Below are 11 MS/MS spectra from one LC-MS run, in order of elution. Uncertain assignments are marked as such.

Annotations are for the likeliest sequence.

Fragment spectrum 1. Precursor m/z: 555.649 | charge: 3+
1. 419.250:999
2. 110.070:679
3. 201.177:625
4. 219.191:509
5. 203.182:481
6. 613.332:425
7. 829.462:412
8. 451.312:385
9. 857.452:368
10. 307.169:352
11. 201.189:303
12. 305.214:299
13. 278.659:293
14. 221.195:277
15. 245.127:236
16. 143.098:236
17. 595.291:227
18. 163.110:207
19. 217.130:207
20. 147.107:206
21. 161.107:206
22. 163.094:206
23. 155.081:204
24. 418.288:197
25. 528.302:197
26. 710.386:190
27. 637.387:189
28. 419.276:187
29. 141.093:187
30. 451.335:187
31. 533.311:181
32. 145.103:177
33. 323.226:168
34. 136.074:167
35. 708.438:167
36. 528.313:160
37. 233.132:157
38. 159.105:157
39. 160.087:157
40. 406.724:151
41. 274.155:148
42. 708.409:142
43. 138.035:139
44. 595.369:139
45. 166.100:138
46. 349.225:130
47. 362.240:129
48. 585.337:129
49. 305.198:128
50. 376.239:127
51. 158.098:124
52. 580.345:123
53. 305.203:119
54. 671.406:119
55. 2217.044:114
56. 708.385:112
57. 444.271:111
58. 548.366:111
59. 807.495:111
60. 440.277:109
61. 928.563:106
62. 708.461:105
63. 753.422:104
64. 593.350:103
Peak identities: imm. H 110.070 | b2++ 278.659 | tag ion 305.214 | b3++ 307.169 | b1 419.250 | y1 451.312 | a2 528.313 | a3 585.337 | b3 613.332 | y3 637.387 | y4 708.409 | b4 710.386 | y5 807.495 | a5 829.462 | b5 857.452
First choice: [+304.2054]-NHGPFVAGEK[+304.2054] with an M+1 precursor
How sure: 0.99
Other candidates: nothing close
Modifications: an iTRAQ 8-plex tag on the N-terminus and an iTRAQ 8-plex tag on K10; Backbone bonds with an ion: 8 of 9

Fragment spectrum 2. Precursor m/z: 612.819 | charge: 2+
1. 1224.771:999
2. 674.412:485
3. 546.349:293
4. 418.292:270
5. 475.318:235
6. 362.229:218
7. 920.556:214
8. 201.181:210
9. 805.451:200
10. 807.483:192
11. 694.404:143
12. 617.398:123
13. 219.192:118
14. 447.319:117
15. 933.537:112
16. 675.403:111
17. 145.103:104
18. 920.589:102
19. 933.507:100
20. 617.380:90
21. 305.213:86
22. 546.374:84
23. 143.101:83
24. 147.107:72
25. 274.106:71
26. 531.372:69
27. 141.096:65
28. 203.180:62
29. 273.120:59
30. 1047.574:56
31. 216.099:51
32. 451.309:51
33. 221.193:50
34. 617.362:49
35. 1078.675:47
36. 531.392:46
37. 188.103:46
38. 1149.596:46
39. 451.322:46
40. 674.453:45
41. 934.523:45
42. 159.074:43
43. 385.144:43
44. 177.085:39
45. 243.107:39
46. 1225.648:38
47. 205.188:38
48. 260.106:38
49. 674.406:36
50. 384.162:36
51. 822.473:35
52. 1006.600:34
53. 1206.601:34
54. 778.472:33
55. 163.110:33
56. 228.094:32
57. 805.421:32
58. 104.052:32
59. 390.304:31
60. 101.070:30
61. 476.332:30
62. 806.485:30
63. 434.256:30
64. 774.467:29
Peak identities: imm. Q 101.070 | imm. M 104.052 | y2-H2O 159.074 | y2 177.085 | internal AGM 260.106 | y3-H2O 273.120 | y3-NH3 274.106 | tag ion 305.213 | b1 362.229 | a2 447.319 | b2 475.318 | b3 546.349 | b4 617.398 | b5 674.412 | b6 805.451 | b7 933.507 | b8 1047.574
First choice: [+304.2054]-GIAAGMQNTG with an M+1 precursor
How sure: 0.95
Other candidates: nothing close
Modifications: an iTRAQ 8-plex tag on the N-terminus; Backbone bonds with an ion: 8 of 9

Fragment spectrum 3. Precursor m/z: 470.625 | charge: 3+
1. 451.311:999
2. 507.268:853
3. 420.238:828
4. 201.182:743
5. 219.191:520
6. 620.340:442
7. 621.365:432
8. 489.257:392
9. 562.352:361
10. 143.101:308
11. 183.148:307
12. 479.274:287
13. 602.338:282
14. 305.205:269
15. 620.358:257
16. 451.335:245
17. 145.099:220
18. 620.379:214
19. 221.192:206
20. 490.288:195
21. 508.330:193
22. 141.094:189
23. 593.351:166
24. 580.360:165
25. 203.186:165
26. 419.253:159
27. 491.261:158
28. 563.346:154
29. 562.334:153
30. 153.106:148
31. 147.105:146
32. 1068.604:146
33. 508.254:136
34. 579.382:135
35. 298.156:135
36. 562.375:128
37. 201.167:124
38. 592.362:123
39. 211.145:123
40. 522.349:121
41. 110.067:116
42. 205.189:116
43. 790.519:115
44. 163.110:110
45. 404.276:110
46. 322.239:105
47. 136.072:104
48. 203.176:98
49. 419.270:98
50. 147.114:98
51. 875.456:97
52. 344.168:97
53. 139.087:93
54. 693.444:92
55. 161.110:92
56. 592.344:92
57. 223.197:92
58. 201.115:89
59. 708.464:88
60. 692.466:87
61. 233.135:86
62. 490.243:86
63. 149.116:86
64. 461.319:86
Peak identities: b1 420.238 | y1 451.311 | a2 479.274 | b2-H2O 489.257 | b2 507.268 | y2-NH3 562.352 | y2 579.382 | a3 592.362 | b3-H2O 602.338 | b3 620.358 | b3 isotope 621.365 | y3 692.466
First choice: [+304.2054]-DSLPIQK[+304.2054] with an M+1 precursor
How sure: 0.45
Other candidates: [+304.2054]-DSIPIQK[+304.2054] with an M+1 precursor [0.45]; [+304.2054]-SDLPLEK[+304.2054] [0.05]; [+304.2054]-DSLPIQ[+0.9840]K[+304.2054] [0.05]

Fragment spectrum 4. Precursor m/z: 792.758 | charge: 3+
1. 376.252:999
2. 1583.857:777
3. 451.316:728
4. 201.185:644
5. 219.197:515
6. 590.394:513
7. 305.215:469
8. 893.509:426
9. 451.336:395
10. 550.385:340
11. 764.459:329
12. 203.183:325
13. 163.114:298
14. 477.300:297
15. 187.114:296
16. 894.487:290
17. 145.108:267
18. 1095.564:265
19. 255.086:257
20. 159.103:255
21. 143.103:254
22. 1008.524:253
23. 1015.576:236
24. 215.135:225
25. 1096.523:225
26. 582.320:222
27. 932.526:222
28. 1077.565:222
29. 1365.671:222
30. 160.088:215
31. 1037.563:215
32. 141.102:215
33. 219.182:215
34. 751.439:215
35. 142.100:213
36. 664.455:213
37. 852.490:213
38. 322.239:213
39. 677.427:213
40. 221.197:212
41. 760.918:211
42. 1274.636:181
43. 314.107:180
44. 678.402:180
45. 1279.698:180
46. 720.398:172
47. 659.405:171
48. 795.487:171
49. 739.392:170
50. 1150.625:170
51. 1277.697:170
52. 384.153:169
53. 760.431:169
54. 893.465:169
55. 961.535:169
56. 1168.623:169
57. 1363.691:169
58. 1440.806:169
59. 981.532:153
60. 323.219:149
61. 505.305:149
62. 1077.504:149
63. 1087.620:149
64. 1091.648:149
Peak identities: tag ion 305.215 | b1 376.252 | y1 451.316 | b2 477.300 | y2 550.385 | b3 590.394 | b4-H2O 659.405 | b4 677.427 | b5 764.459 | y4 795.487 | y5 852.490 | b6 893.509 | b7 1008.524 | b8 1095.564 | y8-H2O 1150.625 | y8 1168.623
First choice: [+304.2054]-ATLSSEN[+0.9840]SLTSQGMNVK[+304.2054]
How sure: 0.90
Other candidates: nothing close
Modifications: an iTRAQ 8-plex tag on the N-terminus, deamidation on N7 and an iTRAQ 8-plex tag on K17; Backbone bonds with an ion: 13 of 16

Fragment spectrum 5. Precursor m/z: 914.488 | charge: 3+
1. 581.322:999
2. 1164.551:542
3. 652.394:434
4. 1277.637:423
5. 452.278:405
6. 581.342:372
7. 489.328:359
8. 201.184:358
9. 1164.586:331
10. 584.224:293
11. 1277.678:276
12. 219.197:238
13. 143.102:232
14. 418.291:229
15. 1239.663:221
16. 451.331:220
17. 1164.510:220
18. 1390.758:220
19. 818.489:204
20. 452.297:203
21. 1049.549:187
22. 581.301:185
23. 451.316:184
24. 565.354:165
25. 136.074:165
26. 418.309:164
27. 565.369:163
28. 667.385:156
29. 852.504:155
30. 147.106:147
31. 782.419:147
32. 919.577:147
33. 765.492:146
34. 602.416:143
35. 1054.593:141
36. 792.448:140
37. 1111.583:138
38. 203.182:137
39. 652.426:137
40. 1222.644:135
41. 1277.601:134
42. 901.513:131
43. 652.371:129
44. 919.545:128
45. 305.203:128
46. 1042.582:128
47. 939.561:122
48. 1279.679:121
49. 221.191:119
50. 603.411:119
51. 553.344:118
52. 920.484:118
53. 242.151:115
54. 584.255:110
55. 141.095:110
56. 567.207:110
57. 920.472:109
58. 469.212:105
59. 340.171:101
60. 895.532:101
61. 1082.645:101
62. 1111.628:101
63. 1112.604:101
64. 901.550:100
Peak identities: imm. Y 136.074 | b1 418.291 | y1 451.316 | b2 489.328 | b3 602.416 | y3 667.385 | y4 782.419 | b5 818.489 | b6-H2O 901.513 | b6 919.545 | y6 1042.582 | y8-H2O 1239.663
First choice: [+304.2054]-LAISETYQGTDSQFLDSEK[+304.2054] with an M+1 precursor
How sure: 0.95
Other candidates: nothing close
Modifications: an iTRAQ 8-plex tag on the N-terminus and an iTRAQ 8-plex tag on K19; Backbone bonds with an ion: 9 of 18

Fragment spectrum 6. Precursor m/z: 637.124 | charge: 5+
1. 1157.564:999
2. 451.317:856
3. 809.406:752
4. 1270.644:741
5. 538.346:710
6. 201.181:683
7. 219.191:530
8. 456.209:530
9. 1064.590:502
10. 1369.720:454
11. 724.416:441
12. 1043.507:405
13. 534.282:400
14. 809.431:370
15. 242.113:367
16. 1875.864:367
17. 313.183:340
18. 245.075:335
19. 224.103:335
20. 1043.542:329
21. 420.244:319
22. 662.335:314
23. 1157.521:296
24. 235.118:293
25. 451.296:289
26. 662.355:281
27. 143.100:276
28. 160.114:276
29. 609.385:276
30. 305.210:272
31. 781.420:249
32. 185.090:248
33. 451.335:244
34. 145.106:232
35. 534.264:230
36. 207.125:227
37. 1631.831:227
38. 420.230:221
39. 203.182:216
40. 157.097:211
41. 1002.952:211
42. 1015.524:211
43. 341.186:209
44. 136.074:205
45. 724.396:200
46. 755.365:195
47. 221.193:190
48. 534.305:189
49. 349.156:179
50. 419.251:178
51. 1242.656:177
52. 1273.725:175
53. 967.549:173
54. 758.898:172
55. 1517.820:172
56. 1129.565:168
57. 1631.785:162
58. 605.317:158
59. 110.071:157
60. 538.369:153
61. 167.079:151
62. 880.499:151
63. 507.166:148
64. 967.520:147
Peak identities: imm. H 110.071 | internal GV 157.097 | internal PS-H2O 167.079 | internal PS 185.090 | internal PH-CO 207.125 | internal PSG-H2O 224.103 | internal PH 235.118 | internal PSG 242.113 | internal DE 245.075 | tag ion 305.210 | b1 419.251 | y1 451.317 | internal PSGVD 456.209 | b2 534.282 | y2 538.346 | b3 605.317 | y3 609.385 | b4 662.335 | y4 724.416 | b11++ 758.898 | b5 809.406 | y6 880.499 | y7 967.549 | b15++ 1002.952 | a7 1015.524 | b7 1043.507 | y8 1064.590 | y18-H2O++ 1129.565 | b8 1157.564 | a9 1242.656 | b9 1270.644 | b10 1369.720 | b12 1631.831 | b14 1875.864
First choice: [+304.2054]-NN[+0.9840]AGFPHNIVFDEDEIPSGVDASK[+304.2054]
How sure: 0.55
Other candidates: [+304.2054]-N[+0.9840]NAGFPHNIVFDEDEIPSGVDASK[+304.2054] [0.40]
These differ only in where the modification sits.

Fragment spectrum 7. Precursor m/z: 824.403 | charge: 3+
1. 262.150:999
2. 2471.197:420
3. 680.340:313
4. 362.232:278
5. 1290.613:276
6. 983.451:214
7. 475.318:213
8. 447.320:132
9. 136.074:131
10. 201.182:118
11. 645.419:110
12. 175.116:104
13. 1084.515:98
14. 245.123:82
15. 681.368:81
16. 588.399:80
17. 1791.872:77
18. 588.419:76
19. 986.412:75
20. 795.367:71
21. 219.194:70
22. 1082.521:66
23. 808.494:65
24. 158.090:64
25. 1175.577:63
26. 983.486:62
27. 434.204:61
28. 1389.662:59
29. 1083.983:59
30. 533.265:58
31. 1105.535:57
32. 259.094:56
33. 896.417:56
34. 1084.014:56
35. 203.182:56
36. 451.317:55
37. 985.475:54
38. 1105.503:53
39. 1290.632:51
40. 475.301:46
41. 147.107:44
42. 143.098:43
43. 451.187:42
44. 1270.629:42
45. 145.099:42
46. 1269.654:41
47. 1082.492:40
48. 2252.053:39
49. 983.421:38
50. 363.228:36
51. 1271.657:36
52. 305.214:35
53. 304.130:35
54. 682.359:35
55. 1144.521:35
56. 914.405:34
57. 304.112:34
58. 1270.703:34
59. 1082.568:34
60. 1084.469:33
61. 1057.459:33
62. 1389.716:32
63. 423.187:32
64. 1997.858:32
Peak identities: imm. Y 136.074 | y1-NH3 158.090 | y1 175.116 | y2-NH3 245.123 | y2 262.150 | internal STD 304.112 | tag ion 305.214 | b1 362.232 | y4 434.204 | a2 447.320 | b2 475.318 | y5 533.265 | b3 588.399 | b4 645.419 | y6 680.340 | y7 795.367 | b5 808.494 | y8 896.417 | y9 983.451 | y10 1082.521 | b8 1175.577 | b9 1290.613 | b10 1389.662 | b14 1791.872 | prec 2471.197
First choice: [+304.2054]-GILGYTEDDVVSTDFVGDSR with a sodium ion in place of a proton (+21.982 Da); the site is not settled
How sure: 0.90
Other candidates: nothing close

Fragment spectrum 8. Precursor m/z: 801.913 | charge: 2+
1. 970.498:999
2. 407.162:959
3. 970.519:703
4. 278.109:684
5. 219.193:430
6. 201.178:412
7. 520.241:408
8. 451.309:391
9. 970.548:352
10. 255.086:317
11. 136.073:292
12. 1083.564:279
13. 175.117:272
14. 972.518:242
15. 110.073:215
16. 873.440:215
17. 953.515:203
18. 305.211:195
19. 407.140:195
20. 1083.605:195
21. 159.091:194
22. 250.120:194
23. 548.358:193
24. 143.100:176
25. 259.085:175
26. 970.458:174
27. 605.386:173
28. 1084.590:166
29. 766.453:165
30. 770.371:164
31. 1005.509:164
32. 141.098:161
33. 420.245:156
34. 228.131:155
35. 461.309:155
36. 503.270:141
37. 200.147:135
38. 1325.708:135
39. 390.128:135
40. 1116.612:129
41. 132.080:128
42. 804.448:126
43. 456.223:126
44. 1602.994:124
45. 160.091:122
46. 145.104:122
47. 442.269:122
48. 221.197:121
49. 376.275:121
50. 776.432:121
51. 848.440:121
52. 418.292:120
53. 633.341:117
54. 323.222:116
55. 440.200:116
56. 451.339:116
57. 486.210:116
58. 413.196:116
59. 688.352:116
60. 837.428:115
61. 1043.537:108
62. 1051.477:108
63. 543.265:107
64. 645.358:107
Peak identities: imm. Y 136.073 | imm. W 159.091 | y1 175.117 | a2 250.120 | b2 278.109 | b3-NH3 390.128 | b3 407.162 | internal PPMN 440.200 | b4 520.241 | y5 645.358 | y7 873.440 | y8 970.498 | y9 1083.564 | y11 1325.708
First choice: NYEIIPPMNWGIR
How sure: 0.99
Other candidates: nothing close
Modifications: none; Backbone bonds with an ion: 7 of 12

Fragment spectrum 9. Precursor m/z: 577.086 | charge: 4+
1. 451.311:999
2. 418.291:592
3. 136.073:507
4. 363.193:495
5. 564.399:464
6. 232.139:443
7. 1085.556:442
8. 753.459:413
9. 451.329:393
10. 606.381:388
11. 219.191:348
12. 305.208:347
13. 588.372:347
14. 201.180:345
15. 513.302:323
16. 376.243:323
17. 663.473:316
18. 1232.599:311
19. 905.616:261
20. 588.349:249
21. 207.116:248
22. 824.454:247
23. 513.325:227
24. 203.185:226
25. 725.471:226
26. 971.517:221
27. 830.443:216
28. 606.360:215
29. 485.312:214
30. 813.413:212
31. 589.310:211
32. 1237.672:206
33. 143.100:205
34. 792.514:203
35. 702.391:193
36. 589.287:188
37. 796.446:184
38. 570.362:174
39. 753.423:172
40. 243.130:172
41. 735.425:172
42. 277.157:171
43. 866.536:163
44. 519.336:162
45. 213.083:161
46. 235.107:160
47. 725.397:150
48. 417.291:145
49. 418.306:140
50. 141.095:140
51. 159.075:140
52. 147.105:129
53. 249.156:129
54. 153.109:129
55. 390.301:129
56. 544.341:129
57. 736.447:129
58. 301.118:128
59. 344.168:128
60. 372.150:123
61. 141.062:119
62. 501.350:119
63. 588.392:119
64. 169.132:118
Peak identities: imm. Y 136.073 | a1 390.301 | b1 418.291 | y1 451.311 | b2 519.336 | y2 564.399 | y7++ 570.362 | b3-H2O 588.372 | b3 606.381 | y3 663.473 | b4-H2O 735.425 | b4 753.459 | y4 792.514 | b5 866.536 | b10 1237.672
First choice: [+304.2054]-LTSFLGGN[+0.9840]AAYLEVLK[+304.2054]
How sure: 0.85
Other candidates: another sequence or form [0.15]
Modifications: an iTRAQ 8-plex tag on the N-terminus, deamidation on N8 and an iTRAQ 8-plex tag on K16; Backbone bonds with an ion: 11 of 15; Protein's organism: Arachis hypogaea

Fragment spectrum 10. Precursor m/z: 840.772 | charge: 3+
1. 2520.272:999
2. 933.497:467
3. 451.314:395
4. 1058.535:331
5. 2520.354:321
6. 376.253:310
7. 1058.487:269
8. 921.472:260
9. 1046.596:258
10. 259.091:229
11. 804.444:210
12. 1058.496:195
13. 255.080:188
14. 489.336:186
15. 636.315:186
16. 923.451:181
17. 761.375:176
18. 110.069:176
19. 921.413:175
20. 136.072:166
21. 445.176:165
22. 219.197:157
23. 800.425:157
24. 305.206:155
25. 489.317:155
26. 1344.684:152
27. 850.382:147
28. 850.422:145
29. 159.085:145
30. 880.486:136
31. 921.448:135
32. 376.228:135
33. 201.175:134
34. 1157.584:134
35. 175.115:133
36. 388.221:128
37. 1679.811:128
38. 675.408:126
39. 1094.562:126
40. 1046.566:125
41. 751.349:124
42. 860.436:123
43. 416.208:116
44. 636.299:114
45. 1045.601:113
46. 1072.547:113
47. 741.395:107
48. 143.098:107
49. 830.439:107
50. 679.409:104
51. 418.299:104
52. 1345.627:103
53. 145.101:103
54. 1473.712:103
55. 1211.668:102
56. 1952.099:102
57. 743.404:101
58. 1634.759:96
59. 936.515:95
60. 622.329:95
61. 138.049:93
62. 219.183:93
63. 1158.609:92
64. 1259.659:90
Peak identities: imm. H 110.069 | b1 376.253 | internal WEE 445.176 | b2 489.336 | y5 636.315 | b3 675.408 | y6 751.349 | b4 804.444 | y7 850.422 | y8 921.448 | b5 933.497 | b6 1046.596 | y9 1058.496 | y18++ 1072.547 | y10 1157.584 | b9-H2O 1344.684 | y12 1345.627 | y13 1473.712
First choice: [+304.2054]-AIWEELQSTVHAVDQMTTR with an M+1 precursor
How sure: 0.98
Other candidates: nothing close
Modifications: an iTRAQ 8-plex tag on the N-terminus; Backbone bonds with an ion: 13 of 18

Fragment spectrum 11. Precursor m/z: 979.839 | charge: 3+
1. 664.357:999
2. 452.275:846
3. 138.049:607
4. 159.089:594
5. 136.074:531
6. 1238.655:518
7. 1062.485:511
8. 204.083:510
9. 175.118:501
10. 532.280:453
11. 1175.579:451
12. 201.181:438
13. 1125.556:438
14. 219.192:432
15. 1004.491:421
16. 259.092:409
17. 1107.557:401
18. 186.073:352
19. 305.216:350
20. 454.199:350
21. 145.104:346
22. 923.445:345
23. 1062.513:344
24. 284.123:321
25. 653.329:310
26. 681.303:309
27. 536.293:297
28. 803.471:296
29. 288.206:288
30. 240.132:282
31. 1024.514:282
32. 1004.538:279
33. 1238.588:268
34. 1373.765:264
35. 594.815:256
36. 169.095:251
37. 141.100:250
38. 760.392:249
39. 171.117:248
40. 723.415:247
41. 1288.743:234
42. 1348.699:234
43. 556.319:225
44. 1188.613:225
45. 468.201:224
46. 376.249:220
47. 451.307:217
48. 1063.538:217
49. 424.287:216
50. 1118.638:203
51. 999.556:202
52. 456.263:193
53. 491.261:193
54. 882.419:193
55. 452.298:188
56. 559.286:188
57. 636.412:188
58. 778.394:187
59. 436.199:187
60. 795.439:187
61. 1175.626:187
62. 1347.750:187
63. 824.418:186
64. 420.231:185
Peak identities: imm. Y 136.074 | imm. W 159.089 | y1 175.118 | y2 288.206 | tag ion 305.216 | a1 424.287 | y4 532.280 | y6 760.392 | y7 923.445 | b6 999.556 | y17-NH3++ 1004.491 | y8 1024.514 | y9-H2O 1107.557 | y9 1125.556 | y10 1238.655
First choice: [+304.2054]-FPISYSNAQSWLLTTYLDDELR with an M+1 precursor
How sure: 0.75
Other candidates: [+304.2054]-FPISYSN[+0.9840]AQSWLLTTYLDDELR [0.10]; another sequence or form [0.15]
A deamidated peptide is hard to tell from a heavier isotope of the unmodified one.
Protein's organism: Arachis hypogaea

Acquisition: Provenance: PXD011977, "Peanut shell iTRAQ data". Organism: Arachis hypogaea. Sample conditions: run type: fraction series; material: shell; extract: high-pH reversed-phase peptide fraction; itraq channels: mixed treatment conditions. Protein digestion was performed with trypsin. MS used: TripleTOF 5600.